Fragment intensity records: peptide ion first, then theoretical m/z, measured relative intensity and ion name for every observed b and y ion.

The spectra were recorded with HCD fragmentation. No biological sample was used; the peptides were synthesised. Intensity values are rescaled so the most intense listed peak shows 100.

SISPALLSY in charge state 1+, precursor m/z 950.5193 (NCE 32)
182.081: 8.2 [y1]
201.123: 51.0 [b2]
269.113: 46.9 [y2]
288.155: 49.0 [b3]
382.197: 10.2 [y3]
385.208: 16.3 [b4]
456.245: 100.0 [b5]
495.281: 8.2 [y4]
569.329: 95.9 [b6]
663.371: 71.4 [y6]
682.413: 24.5 [b7]
750.403: 10.2 [y7]
769.445: 6.1 [b8]

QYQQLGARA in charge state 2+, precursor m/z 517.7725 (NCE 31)
246.156: 8.0 [y2]
292.129: 18.0 [b2]
317.193: 7.0 [y3]
372.212: 6.0 [y7 2+]
374.215: 100.0 [y4]
420.188: 21.0 [b3]
473.249: 19.0 [b8 2+]
487.299: 59.0 [y5]
615.357: 63.0 [y6]
743.416: 77.0 [y7]
906.479: 12.0 [y8]

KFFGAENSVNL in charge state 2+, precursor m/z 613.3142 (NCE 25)
132.102: 10.0 [y1]
246.145: 75.0 [y2]
276.171: 5.0 [b2]
345.213: 3.0 [y3]
423.239: 6.0 [b3]
441.211: 13.0 [b8 2+]
480.261: 2.0 [b4]
490.745: 4.0 [b9 2+]
546.288: 2.0 [y5]
547.767: 12.0 [b10 2+]
551.298: 12.0 [b5]
675.331: 2.0 [y6]
680.340: 9.0 [b6]
794.383: 8.0 [b7]
803.389: 2.0 [y8]
881.415: 31.0 [b8]
950.458: 3.0 [y9]
980.484: 100.0 [b9]
1094.526: 18.0 [b10]